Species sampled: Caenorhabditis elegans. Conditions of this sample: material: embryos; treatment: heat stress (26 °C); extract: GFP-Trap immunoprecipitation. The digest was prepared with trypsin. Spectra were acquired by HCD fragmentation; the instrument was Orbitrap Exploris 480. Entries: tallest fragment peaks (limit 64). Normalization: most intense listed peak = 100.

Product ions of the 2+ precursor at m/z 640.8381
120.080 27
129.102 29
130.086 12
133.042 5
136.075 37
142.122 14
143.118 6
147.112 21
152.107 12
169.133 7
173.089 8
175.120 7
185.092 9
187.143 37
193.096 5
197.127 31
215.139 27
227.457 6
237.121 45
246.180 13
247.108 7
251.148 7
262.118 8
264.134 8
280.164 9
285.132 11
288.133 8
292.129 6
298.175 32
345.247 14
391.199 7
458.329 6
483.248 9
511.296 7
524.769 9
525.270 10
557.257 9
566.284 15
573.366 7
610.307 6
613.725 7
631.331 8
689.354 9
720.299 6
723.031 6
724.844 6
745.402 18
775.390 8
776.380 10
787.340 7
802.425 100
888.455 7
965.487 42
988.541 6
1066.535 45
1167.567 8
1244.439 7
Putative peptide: LTTYGGDDIVVK
Assignment confidence: confident
Lower-ranked matches: -
PTMs: none | Elemental formula: C57H93N13O20 | Calculated mass: 1279.6660 Da | Intensity explained: 59% | Cleavages seen: 10 of 11 | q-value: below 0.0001 | Neutral mass: 1279.662 Da
Explained peaks:
120.080 27 ?
129.102 29 y(1)-H2O
130.086 12 y(1)-NH3
133.042 5 ?
136.075 37 immonium Y
142.122 14 ?
143.118 6 ?
147.112 21 y(1)
152.107 12 ?
169.133 7 ?
173.089 8 ?
175.120 7 ?
185.092 9 ?
187.143 37 a(2)
193.096 5 ?
197.127 31 b(2)-H2O
215.139 27 b(2)
227.457 6 ?
237.121 45 ?
246.180 13 y(2)
247.108 7 ?
251.148 7 ?
262.118 8 ?
264.134 8 ?
280.164 9 ?
285.132 11 ?
288.133 8 ?
292.129 6 ?
298.175 32 b(3)-H2O
345.247 14 y(3)
391.199 7 ?
458.329 6 y(4)
483.248 9 y(9)^2
511.296 7 ?
524.769 9 y(10)-H2O^2
525.270 10 y(10)-H2O^2 iso1
557.257 9 ?
566.284 15 ?
573.366 7 y(5)
610.307 6 ?
613.725 7 ?
631.331 8 ?
689.354 9 ?
720.299 6 ?
723.031 6 ?
724.844 6 ?
745.402 18 y(7)
775.390 8 ?
776.380 10 ?
787.340 7 ?
802.425 100 y(8)
888.455 7 ?
965.487 42 y(9)
988.541 6 ?
1066.535 45 y(10)
1167.567 8 y(11)
1244.439 7 ?